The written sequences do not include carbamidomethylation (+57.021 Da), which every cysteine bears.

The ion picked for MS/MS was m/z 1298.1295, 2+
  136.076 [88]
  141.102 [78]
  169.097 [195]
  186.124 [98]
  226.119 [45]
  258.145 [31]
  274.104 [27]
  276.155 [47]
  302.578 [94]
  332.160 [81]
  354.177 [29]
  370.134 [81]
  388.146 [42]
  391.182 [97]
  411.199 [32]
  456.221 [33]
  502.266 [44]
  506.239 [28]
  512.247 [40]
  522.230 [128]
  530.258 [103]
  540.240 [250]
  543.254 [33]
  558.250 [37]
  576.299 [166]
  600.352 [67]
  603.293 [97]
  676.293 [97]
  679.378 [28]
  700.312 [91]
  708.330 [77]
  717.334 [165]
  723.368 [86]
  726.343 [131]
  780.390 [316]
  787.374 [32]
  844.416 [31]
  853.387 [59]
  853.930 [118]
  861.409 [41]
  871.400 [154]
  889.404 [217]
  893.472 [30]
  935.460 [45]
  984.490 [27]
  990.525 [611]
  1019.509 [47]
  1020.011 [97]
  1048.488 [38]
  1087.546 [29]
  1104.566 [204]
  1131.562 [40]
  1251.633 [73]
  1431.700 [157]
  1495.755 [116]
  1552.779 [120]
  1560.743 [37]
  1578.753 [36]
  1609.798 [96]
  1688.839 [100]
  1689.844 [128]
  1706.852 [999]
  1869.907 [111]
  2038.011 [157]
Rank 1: GLGGSGEPAYPGGPFFNPLGFGKDEK [0.99]
Elemental formula: C120H171N29O36
Mass error: +0.1 ppm
Intensity explained: 81%
Order taken from the database: G1-E7, P8-A9, P14-F15, G22-K23, E25-K26
Labelled peaks:
  136.076 [88] imm Y
  141.102 [78] internal PA-CO
  169.097 [195] internal PA
  186.124 [98] internal GK
  226.119 [45] unassigned
  258.145 [31] y2-H2O
  274.104 [27] internal SGE
  276.155 [47] y2
  302.578 [94] unassigned
  332.160 [81] internal PAY
  354.177 [29] b5-H2O
  370.134 [81] unassigned
  388.146 [42] unassigned
  391.182 [97] y3
  411.199 [32] b6-H2O
  456.221 [33] internal PGGPF
  502.266 [44] unassigned
  506.239 [28] internal PFFN
  512.247 [40] unassigned
  522.230 [128] unassigned
  530.258 [103] a7
  540.240 [250] b7-H2O
  543.254 [33] internal PAYPGG
  558.250 [37] b7
  576.299 [166] y5
  600.352 [67] internal PLGFGK
  603.293 [97] internal PFFNP
  676.293 [97] unassigned
  679.378 [28] unassigned
  700.312 [91] unassigned
  708.330 [77] b9-H2O
  717.334 [165] unassigned
  723.368 [86] y6
  726.343 [131] b9
  780.390 [316] y7
  787.374 [32] unassigned
  844.416 [31] unassigned
  853.387 [59] unassigned
  853.930 [118] y16²⁺
  861.409 [41] a10
  871.400 [154] b10-H2O
  889.404 [217] b10
  893.472 [30] y8
  935.460 [45] y17²⁺
  984.490 [27] unassigned
  990.525 [611] y9
  1019.509 [47] y19²⁺
  1020.011 [97] y19²⁺ isotope
  1048.488 [38] unassigned
  1087.546 [29] y10-NH3
  1104.566 [204] y10
  1131.562 [40] unassigned
  1251.633 [73] y11
  1431.700 [157] unassigned
  1495.755 [116] y13
  1552.779 [120] y14
  1560.743 [37] unassigned
  1578.753 [36] unassigned
  1609.798 [96] y15
  1688.839 [100] y16-H2O
  1689.844 [128] y16-H2O isotope
  1706.852 [999] y16
  1869.907 [111] y17
  2038.011 [157] y19

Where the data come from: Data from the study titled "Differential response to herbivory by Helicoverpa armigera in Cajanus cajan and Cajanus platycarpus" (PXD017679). Sample origin: Cajanus cajan. The sample: material: leaf. The peptides come from proteins digested with trypsin. The mass spectrometer used for acquisition was Q Exactive HF.